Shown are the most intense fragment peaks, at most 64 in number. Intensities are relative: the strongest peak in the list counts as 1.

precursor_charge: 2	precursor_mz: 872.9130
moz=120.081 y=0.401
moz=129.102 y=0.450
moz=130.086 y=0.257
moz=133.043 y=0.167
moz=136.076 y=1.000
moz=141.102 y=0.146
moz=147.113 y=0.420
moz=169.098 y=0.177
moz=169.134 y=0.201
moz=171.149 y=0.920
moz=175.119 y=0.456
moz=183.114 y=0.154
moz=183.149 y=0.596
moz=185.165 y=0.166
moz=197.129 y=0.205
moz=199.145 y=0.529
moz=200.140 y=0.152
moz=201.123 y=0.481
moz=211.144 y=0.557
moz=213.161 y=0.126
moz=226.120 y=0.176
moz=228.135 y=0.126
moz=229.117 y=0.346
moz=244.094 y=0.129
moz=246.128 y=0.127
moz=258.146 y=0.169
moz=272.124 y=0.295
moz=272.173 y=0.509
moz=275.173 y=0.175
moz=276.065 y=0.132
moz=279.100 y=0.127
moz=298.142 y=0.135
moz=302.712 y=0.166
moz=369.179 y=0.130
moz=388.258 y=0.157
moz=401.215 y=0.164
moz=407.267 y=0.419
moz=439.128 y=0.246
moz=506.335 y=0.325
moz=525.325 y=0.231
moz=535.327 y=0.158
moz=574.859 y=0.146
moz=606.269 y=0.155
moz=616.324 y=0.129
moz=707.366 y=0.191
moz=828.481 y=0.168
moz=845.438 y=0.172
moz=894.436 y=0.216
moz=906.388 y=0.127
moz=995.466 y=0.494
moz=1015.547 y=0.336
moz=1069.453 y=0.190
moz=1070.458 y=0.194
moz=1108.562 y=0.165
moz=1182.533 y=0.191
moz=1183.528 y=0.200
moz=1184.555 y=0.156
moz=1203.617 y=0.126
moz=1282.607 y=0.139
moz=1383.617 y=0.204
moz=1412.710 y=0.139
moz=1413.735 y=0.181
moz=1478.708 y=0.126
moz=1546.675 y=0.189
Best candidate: VVYDC[+57.0215]LTDEDFLQK
Confidence in the match: very strong, 99%
Chemical formula: C77H117N17O27S
Source protein: Thioredoxin domain-containing protein (CELE_W01B11.6, O45017)
Taxon: Caenorhabditis elegans
Neutral mass: 1743.811 Da
Fragment ions:
moz=120.081 y=0.401 id=F immonium
moz=129.102 y=0.450 id=y1-H2O
moz=130.086 y=0.257 id=y1-NH3
moz=133.043 y=0.167 id=C(cam) immonium
moz=136.076 y=1.000 id=Y immonium
moz=141.102 y=0.146 id=?
moz=147.113 y=0.420 id=y1
moz=169.098 y=0.177 id=?
moz=169.134 y=0.201 id=?
moz=171.149 y=0.920 id=a2
moz=175.119 y=0.456 id=?
moz=183.114 y=0.154 id=?
moz=183.149 y=0.596 id=?
moz=185.165 y=0.166 id=?
moz=197.129 y=0.205 id=?
moz=199.145 y=0.529 id=b2
moz=200.140 y=0.152 id=?
moz=201.123 y=0.481 id=?
moz=211.144 y=0.557 id=?
moz=213.161 y=0.126 id=?
moz=226.120 y=0.176 id=?
moz=228.135 y=0.126 id=?
moz=229.117 y=0.346 id=?
moz=244.094 y=0.129 id=?
moz=246.128 y=0.127 id=?
moz=258.146 y=0.169 id=y2-NH3
moz=272.124 y=0.295 id=?
moz=272.173 y=0.509 id=?
moz=275.173 y=0.175 id=y2
moz=276.065 y=0.132 id=?
moz=279.100 y=0.127 id=?
moz=298.142 y=0.135 id=?
moz=302.712 y=0.166 id=?
moz=369.179 y=0.130 id=?
moz=388.258 y=0.157 id=y3
moz=401.215 y=0.164 id=?
moz=407.267 y=0.419 id=?
moz=439.128 y=0.246 id=int(YDC[+57.0215])
moz=506.335 y=0.325 id=?
moz=525.325 y=0.231 id=?
moz=535.327 y=0.158 id=y4
moz=574.859 y=0.146 id=?
moz=606.269 y=0.155 id=?
moz=616.324 y=0.129 id=?
moz=707.366 y=0.191 id=?
moz=828.481 y=0.168 id=?
moz=845.438 y=0.172 id=?
moz=894.436 y=0.216 id=y7
moz=906.388 y=0.127 id=?
moz=995.466 y=0.494 id=y8
moz=1015.547 y=0.336 id=?
moz=1069.453 y=0.190 id=?
moz=1070.458 y=0.194 id=?
moz=1108.562 y=0.165 id=y9
moz=1182.533 y=0.191 id=?
moz=1183.528 y=0.200 id=?
moz=1184.555 y=0.156 id=?
moz=1203.617 y=0.126 id=?
moz=1282.607 y=0.139 id=?
moz=1383.617 y=0.204 id=y11
moz=1412.710 y=0.139 id=?
moz=1413.735 y=0.181 id=?
moz=1478.708 y=0.126 id=?
moz=1546.675 y=0.189 id=y12

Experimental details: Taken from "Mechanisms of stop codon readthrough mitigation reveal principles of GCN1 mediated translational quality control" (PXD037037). The study covers Caenorhabditis elegans and Homo sapiens. The protease here was trypsin. Acquisition details: instrument Q Exactive HF, fragmentation HCD.